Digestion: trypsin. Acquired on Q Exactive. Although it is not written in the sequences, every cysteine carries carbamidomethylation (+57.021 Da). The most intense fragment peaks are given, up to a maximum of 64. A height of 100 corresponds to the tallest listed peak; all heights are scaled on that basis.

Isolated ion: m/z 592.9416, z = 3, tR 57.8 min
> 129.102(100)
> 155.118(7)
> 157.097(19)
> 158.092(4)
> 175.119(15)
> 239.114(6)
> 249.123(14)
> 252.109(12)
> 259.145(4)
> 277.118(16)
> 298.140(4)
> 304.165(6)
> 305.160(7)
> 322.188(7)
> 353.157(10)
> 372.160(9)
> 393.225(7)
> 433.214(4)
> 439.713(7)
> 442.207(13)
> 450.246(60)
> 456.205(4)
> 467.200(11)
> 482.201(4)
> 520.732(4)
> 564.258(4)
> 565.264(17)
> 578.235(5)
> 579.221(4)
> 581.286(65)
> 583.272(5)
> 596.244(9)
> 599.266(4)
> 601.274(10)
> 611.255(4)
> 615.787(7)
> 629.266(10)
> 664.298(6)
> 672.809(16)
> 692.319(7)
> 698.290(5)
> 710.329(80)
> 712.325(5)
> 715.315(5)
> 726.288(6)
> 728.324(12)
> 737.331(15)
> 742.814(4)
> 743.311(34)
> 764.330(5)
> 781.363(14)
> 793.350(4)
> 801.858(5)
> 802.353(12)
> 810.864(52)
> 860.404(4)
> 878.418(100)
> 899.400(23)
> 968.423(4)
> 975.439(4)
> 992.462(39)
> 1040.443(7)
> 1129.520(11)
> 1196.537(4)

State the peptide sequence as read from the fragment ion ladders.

The precursor at m/z 592.9416, charge 3+, has a neutral mass of 1775.803 Da.

Take water plus a proton (19.018) as the start and read the y series from the C-terminus:
y1 175.119: +156.101 = R
y2 322.188: +147.069 = F
y3 393.225: +71.037 = A
y4 450.246: +57.021 = G
y5 581.286: +131.040 = M
y6 710.329: +129.043 = E
y7 781.363: +71.034 = A
y8 878.418: +97.055 = P
y9 992.462: +114.044 = N
y10 1129.520: +137.058 = H
The gap from the last y ion to the whole peptide (MH+) is 647.29, which corresponds to residues left unassigned

b ions: N-terminus first, starting mass one proton (1.007):
b 157.097: +156.090 = perhaps R, or G + V (order unknown)
b 304.165: +147.068 = F
b 899.400: +595.235 = residues left unassigned
b 1196.537: +297.137 = residues left unassigned

The complement of y 1129.520 lies 344.13 from b 304.165: residues left unassigned

Result: <156.090>F<344.13>HNPAEMGAFR, incomplete where a mass is shown.

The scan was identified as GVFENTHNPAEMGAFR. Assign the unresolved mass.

GV weighs 156.090, for the gap of 156.090.
ENT weighs 344.133, for the gap of 344.13.
The peptide's calculated mass is 1775.805 Da.

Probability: 0.99
Interpreted peaks: a2 129.102, b2 157.097, y1-NH3 158.092, y1 175.119, int(TH) 239.114, int(FE-CO) 249.123, int(HN) 252.109, int(FE) 277.118, int(PAE) 298.140, b3 304.165, y2-NH3 305.160, y2 322.188, int(NTH) 353.157, y3 393.225, y8^2+ 439.713, y4 450.246, int(NTHN) 467.200, int(ENTH) 482.201, y5-NH3 564.258, y10^2+ 565.264, y5 581.286, y11^2+ 615.787, y12^2+ 672.809, y6-H2O 692.319, y6 710.329, b14^2+ 728.324, y13^2+ 737.331, y7 781.363, b15^2+ 801.858, y14-NH3^2+ 802.353, y14^2+ 810.864, y15^2+ 860.404, y8 878.418, b8 899.400, y9-NH3 975.439, y9 992.462, y10 1129.520, b11 1196.537